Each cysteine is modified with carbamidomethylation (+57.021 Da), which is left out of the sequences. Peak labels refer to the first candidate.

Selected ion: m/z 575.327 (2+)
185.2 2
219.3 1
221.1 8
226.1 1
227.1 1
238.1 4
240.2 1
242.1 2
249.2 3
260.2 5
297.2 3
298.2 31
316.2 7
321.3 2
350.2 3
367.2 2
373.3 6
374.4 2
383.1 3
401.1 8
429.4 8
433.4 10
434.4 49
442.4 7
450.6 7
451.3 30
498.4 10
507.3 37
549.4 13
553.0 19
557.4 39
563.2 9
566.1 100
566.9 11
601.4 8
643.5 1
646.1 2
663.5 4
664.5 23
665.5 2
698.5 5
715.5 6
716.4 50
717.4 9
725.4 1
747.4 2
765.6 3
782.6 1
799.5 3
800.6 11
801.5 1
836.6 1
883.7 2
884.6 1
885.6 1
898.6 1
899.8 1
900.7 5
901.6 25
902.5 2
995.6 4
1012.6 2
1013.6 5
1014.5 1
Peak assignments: [(321.3, "y(2)"), (434.4, "y(3)"), (549.4, "y(4)"), (664.5, "y(5)"), (800.6, "y(6)"), (401.1, "y(6) 2+"), (901.6, "y(7)"), (451.3, "y(7) 2+"), (249.2, "b(2)"), (350.2, "b(3)"), (601.4, "b(5)"), (716.4, "b(6)"), (995.6, "b(8)"), (498.4, "b(8) 2+"), (442.4, "y(7)-H2O 2+"), (698.5, "b(6)-H2O"), (221.1, "a(2)"), (566.1, "precursor-H2O 2+"), (665.5, "y(5) isotope"), (717.4, "b(6) isotope"), (902.5, "y(7) isotope")]
Call: TFTK[Label:13C(6)15N(2)]DDIR[Label:13C(6)15N(4)]K[Label:13C(6)15N(2)]
Conf.: 99%
Mods: a heavy SILAC label on K4, a heavy SILAC label on R8 and a heavy SILAC label on K9; Bond coverage: 7 of 8; Observed mass: 1148.639 Da; Residues the ladder does not order: T1-F2

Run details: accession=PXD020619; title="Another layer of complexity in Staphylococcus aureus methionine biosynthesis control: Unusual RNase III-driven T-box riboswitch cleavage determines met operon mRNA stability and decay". Material from Staphylococcus aureus subsp. aureus str. Newman was analysed. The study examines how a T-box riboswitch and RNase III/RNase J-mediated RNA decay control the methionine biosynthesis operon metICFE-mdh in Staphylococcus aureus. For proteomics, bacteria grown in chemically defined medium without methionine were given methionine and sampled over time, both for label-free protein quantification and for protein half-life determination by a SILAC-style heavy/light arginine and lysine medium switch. Experimental condition: strain: Newman; material: cells; medium: chemically defined medium without methionine; treatment: methionine addition after methionine deprivation; dose: 10 mM methionine. The enzyme used for digestion was trypsin. Fragment tolerance: 0.5 m/z.